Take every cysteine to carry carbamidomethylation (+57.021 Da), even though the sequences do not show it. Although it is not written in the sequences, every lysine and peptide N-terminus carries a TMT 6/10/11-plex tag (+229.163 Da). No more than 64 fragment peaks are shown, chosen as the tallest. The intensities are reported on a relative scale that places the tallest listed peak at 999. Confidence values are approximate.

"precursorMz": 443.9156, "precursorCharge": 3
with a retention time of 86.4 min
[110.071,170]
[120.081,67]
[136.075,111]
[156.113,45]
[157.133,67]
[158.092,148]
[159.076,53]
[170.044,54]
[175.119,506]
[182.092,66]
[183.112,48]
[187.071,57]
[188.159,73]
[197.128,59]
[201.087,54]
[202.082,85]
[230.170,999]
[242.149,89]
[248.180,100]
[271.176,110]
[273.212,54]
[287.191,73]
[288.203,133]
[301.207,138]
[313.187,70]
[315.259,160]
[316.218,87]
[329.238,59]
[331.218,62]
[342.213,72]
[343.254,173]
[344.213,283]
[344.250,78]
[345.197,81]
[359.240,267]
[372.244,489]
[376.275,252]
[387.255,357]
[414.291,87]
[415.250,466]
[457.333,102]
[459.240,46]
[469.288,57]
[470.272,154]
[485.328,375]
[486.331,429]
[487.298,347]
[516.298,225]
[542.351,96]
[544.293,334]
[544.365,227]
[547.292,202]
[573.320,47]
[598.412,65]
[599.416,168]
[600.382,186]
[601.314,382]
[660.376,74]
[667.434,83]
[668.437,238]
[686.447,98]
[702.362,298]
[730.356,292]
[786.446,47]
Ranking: {"GGAEGELQALR": "99%"}
PTMs: only the fixed ones
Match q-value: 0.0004
Precursor neutral mass: 1328.725 Da
Assigned peaks: 175.119 is y1 | 288.203 is y2 | 359.240 is y3 | 487.298 is y4 | 600.382 is y5 | 786.446 is y7 | 287.191 is b1 | 344.213 is b2 | 415.250 is b3 | 544.293 is b4 | 601.314 is b5 | 730.356 is b6 | 158.092 is y1-NH3 | 271.176 is y2-NH3 | 342.213 is y3-NH3 | 469.288 is y4-H2O | 470.272 is y4-NH3 | 316.218 is a2 | 387.255 is a3 | 516.298 is a4 | 573.320 is a5 | 702.362 is a6 | 313.187 is internal LQA | 230.170 is whole tag

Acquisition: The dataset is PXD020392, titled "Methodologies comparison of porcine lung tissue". The analysed material came from Sus scrofa domesticus. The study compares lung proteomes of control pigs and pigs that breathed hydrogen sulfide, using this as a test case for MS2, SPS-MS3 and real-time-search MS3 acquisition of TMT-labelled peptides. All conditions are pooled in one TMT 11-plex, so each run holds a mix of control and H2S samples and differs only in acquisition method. Sample conditions: material: lung tissue; tmt mix: control and hydrogen sulfide inhalation lung samples; fraction: fraction 4. The digest was prepared with trypsin. Data were collected with HCD fragmentation on Orbitrap Fusion Lumos.